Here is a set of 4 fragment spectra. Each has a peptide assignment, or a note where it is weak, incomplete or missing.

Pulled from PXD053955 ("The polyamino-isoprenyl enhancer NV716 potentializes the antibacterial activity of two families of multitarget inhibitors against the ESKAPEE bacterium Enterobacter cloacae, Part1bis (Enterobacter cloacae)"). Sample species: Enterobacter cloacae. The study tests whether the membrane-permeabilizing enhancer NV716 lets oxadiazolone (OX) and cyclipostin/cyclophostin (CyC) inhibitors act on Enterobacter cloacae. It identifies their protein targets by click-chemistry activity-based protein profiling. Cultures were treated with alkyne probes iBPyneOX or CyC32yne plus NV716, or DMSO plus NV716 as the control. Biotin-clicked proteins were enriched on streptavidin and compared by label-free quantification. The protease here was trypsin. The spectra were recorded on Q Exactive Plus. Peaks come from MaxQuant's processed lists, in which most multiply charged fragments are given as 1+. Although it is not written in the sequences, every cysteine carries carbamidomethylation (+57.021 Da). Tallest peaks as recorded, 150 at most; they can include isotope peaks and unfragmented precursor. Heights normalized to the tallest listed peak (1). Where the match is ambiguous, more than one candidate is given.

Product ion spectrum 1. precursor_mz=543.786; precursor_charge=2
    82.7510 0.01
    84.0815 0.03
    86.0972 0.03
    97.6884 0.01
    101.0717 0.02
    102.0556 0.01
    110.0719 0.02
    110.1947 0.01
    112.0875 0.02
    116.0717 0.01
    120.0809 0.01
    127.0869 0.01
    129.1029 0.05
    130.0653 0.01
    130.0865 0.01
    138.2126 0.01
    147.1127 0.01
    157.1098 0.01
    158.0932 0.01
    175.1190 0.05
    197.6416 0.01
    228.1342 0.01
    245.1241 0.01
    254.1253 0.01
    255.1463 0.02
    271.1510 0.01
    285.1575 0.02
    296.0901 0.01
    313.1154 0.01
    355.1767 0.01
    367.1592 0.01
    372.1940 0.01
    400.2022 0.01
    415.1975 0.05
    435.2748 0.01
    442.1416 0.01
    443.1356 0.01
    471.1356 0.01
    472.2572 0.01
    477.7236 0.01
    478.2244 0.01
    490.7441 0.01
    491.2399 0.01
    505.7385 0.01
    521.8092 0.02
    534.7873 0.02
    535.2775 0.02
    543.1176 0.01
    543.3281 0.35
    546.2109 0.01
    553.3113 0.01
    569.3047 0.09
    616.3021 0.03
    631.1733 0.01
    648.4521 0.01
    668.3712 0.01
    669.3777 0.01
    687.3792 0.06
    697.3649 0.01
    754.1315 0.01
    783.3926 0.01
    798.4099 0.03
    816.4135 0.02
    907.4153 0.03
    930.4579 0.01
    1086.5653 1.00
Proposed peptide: GGREPSLQSR 85%; or other 15%
Elemental formula: C43H75N17O16
Fragment assignments: 86.10 immonium L/I, 101.07 immonium Q, 102.06 immonium E, 112.09 immonium R-NH3, 157.11 y1-H2O, 158.09 y1-NH3, 175.12 y1, 245.12 y2-NH3, 254.13 b3-NH3, 271.15 b3, 372.19 y3-H2O, 400.20 y7-NH3++, 534.79 parent-H2O++, 535.28 parent-NH3++, 669.38 y6-H2O, 687.38 y6, 697.36 b7, 798.41 y7-H2O, 816.41 y7, 1086.57 parent

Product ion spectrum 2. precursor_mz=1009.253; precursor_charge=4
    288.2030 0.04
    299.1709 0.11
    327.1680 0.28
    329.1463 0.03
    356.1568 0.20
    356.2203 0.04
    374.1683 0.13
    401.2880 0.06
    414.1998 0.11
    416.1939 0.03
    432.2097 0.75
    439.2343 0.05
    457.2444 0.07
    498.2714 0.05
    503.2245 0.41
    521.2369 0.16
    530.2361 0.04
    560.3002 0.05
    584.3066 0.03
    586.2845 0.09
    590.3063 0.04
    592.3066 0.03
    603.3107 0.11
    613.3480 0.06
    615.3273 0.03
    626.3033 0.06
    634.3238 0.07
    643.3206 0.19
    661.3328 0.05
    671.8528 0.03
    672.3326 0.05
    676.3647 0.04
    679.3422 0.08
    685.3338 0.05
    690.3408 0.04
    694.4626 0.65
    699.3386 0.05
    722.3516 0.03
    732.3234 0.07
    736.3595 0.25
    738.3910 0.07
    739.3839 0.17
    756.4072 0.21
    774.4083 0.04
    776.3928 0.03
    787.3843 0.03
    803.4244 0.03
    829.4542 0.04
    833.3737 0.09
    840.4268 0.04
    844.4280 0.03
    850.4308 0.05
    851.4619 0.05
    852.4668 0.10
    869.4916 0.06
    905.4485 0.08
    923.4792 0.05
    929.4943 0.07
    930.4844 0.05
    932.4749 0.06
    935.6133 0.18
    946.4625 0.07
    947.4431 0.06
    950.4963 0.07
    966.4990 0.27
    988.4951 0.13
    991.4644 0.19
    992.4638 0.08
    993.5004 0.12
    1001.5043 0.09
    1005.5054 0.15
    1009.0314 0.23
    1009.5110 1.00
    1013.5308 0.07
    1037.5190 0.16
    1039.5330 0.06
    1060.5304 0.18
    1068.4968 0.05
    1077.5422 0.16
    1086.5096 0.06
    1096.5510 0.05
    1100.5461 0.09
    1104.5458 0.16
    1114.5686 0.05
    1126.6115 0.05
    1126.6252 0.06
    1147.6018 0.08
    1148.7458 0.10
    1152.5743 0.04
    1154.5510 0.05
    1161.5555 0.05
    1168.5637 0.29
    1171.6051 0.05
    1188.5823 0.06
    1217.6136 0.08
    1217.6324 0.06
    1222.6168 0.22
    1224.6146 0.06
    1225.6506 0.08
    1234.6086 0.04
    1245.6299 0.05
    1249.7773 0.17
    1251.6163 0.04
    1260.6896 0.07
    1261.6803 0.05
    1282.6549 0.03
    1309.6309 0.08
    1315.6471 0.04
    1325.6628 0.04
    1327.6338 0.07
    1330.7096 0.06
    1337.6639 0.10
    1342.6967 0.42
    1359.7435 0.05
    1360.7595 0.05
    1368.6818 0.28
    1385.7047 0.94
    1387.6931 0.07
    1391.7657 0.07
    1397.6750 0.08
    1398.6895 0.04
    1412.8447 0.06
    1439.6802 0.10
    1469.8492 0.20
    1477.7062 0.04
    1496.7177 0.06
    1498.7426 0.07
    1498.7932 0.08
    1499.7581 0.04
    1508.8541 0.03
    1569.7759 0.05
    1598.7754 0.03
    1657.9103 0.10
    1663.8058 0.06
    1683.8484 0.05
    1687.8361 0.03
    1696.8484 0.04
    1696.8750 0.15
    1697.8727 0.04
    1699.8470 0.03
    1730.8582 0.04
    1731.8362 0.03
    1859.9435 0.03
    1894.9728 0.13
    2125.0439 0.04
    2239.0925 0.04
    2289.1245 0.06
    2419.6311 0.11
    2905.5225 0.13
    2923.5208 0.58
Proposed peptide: YSLHVKMAANPQEEDEERLLDDVVVM(ox)VDVTSSEIR picked at isotope +1 45%; or YSLHVKM(ox)AANPQEEDEERLLDDVVVMVDVTSSEIR picked at isotope +1 5%; or other 50%
Same sequence; the site is what is uncertain.
Fragment assignments for the first candidate: 288.20 y2, 774.41 y7-NH3, 840.43 y15++, 930.48 b8, 988.50 y9-NH3, 1001.50 b9, 1005.51 y9, 1152.57 y10, 1168.56 b20-H2O++, 1234.61 y11-NH3, 1251.62 y11, 1598.78 b14

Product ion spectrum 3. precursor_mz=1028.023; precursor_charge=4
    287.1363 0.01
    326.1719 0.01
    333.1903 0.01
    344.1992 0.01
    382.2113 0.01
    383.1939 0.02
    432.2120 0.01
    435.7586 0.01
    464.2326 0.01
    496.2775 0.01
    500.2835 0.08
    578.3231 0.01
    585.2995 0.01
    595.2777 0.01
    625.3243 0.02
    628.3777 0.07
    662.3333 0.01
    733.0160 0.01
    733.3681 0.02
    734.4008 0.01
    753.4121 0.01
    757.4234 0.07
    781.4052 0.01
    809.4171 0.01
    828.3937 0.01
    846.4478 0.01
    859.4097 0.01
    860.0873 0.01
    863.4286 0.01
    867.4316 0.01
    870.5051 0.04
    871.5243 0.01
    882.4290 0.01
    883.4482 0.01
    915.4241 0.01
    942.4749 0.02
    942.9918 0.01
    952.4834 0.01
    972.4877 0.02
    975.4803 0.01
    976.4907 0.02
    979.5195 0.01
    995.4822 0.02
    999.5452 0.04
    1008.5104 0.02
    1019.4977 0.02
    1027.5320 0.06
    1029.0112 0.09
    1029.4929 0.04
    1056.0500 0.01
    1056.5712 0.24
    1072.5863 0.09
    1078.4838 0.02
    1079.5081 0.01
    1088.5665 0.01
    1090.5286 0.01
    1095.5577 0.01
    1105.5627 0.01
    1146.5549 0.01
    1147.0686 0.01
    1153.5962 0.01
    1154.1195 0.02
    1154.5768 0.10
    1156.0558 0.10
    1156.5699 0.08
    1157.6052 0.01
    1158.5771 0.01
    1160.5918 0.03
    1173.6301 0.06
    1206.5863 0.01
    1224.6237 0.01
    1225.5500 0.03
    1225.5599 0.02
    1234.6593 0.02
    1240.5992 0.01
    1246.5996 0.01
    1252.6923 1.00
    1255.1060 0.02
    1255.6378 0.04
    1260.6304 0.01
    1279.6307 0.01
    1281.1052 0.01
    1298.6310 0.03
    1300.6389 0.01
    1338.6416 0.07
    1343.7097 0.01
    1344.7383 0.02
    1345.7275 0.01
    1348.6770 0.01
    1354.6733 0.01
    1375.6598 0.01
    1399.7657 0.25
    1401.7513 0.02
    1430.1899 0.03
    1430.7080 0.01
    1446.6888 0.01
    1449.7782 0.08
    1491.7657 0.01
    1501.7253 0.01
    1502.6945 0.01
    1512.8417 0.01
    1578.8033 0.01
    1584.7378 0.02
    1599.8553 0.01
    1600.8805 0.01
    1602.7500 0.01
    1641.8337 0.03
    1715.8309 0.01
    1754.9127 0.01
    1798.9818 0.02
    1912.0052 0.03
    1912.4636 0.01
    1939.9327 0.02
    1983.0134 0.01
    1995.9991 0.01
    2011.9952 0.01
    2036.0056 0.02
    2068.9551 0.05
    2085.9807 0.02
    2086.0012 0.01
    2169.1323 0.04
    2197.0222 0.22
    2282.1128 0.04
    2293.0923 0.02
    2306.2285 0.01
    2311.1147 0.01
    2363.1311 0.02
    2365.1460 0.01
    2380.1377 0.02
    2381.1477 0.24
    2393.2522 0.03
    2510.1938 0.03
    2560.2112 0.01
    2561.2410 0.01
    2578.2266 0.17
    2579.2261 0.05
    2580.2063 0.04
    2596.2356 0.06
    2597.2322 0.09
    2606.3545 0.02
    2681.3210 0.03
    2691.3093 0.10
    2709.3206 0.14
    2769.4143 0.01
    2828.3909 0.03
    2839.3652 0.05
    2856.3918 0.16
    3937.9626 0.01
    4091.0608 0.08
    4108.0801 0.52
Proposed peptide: GLDGNKDQSYFLYTLSHEQIAQSLFPVGELEKPEVR picked at isotope +1 99%
Elemental formula: C185H283N47O59
Fragment assignments: 287.14 internal AQS, 326.17 internal PEV, 344.20 internal FPV, 383.19 internal PVGE, 435.76 y7++, 496.28 internal PVGEL, 500.28 y4, 578.32 y10++, 585.30 b6, 625.32 internal PVGELE, 628.38 y5, 733.02 b19+++, 757.42 y6, 828.39 b8, 870.51 y7, 915.42 b9, 999.55 y8, 1056.57 y9, 1078.48 b10, 1146.55 b20-H2O++, 1225.55 b11, 1246.60 b22-NH3++, 1252.69 y11, 1255.11 b22++, 1298.63 b23++, 1338.64 b12, 1399.77 y12, 1512.84 y13, 1584.74 b14-H2O, 1602.75 b14, 1715.83 b15, 1798.98 y16, 1939.93 b17, 2068.96 b18, 2197.02 b19, 2293.09 b20-NH3, 2306.23 y20, 2363.13 b21-H2O, 2381.15 b21, 2393.25 y21, 2578.23 b23-H2O, 2579.23 b23-H2O isotope, 2596.24 b23, 2597.23 b23 isotope, 2681.32 a24, 2691.31 b24-H2O, 2709.32 b24, 2828.39 a25, 2839.37 b25-NH3, 2856.39 b25, 3937.96 y34, 4108.08 parent

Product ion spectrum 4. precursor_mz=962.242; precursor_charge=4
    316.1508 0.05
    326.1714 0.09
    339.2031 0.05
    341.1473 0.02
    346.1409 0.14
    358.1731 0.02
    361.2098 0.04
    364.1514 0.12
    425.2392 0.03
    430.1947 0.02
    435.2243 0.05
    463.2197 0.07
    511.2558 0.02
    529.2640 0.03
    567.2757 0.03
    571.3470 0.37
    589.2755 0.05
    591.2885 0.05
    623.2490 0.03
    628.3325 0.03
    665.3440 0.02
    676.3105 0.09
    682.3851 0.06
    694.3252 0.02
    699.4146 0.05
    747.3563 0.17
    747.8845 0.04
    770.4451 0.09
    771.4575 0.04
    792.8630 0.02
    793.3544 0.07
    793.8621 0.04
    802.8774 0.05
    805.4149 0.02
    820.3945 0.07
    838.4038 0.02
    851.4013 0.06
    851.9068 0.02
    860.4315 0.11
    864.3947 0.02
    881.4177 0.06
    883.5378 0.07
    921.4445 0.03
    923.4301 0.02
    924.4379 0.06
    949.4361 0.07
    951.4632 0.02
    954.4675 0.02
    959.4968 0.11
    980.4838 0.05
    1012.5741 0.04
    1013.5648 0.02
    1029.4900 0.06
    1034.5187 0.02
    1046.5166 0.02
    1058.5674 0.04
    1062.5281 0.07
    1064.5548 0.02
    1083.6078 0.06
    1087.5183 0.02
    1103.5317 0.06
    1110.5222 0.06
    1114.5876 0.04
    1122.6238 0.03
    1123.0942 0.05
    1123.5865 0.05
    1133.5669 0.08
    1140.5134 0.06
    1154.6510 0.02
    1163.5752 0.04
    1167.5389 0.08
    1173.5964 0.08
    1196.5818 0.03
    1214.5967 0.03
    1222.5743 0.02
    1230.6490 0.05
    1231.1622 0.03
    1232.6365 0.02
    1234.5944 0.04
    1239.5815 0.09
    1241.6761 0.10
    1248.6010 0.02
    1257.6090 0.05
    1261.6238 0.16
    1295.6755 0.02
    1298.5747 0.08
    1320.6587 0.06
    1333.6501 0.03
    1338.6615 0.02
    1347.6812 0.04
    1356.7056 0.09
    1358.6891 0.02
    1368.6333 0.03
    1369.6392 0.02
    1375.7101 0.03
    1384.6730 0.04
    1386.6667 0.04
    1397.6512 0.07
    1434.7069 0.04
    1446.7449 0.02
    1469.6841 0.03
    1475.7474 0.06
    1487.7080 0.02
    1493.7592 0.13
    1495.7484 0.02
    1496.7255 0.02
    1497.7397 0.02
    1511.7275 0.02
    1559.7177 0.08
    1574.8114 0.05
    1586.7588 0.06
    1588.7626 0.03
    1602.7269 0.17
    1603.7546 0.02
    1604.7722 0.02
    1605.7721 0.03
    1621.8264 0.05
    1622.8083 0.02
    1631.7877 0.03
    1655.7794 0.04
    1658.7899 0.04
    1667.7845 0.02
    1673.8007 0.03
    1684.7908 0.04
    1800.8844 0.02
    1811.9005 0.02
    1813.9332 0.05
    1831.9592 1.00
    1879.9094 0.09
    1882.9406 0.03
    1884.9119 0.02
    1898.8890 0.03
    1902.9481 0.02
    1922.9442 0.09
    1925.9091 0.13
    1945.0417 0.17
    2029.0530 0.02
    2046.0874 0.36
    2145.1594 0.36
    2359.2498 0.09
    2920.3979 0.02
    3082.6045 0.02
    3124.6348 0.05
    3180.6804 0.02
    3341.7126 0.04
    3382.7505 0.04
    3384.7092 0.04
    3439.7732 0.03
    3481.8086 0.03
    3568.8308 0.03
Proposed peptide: FSEVCVGHLGK(carb)ETDVVTLPIQHDSAAELAQPLDVK 90%
Elemental formula: C168H269N45O56S
Fragment assignments: 316.15 internal SEV, 326.17 internal PLD, 339.20 internal PIQ, 346.14 b3-H2O, 358.17 internal GK(carb)E, 361.21 y3, 364.15 b3, 425.24 internal PLDV, 435.22 a4, 463.22 b4, 571.35 y5, 591.29 internal PIQHD, 623.25 b5, 682.39 y6-NH3, 770.45 y7, 792.86 b14-H2O++, 793.35 b14-NH3++, 793.86 b14-NH3++ isotope, 851.40 b15++, 851.91 b15++ isotope, 951.46 b17++, 1012.57 y9, 1029.49 b9, 1083.61 y10, 1122.62 y21++, 1154.65 y11, 1230.65 y23++, 1241.68 y12, 1257.61 b11, 1356.71 y13, 1368.63 b12-H2O, 1369.64 b12-H2O isotope, 1469.68 b13-H2O, 1475.75 y14-H2O, 1487.71 b13, 1493.76 y14, 1602.73 b14, 1621.83 y15, 1813.93 y17-H2O, 1831.96 y17, 1945.04 y18, 2029.05 y19-NH3, 2046.09 y19, 2145.16 y20, 2359.25 y22, 3124.63 y29